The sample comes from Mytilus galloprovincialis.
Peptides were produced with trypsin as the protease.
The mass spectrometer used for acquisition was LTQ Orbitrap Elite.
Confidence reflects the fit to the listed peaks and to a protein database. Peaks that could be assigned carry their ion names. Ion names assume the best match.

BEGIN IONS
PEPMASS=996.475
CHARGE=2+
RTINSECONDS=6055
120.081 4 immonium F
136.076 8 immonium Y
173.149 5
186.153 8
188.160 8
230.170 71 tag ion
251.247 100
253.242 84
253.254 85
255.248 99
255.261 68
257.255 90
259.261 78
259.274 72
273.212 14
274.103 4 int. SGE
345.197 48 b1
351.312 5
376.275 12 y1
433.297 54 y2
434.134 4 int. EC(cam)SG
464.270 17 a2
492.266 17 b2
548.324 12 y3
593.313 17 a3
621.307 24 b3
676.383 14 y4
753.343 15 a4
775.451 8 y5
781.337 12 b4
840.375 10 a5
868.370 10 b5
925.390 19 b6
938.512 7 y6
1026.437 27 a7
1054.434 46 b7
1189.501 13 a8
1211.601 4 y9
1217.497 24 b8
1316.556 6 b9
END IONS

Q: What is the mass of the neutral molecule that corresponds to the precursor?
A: 1990.935 Da, obtained as 2 × (m/z − 1.00728).

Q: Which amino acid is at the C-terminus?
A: K, lysine.

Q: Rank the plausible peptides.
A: (tmt)-DFEC(cam)SGEYVQDGK(tmt) - 0.99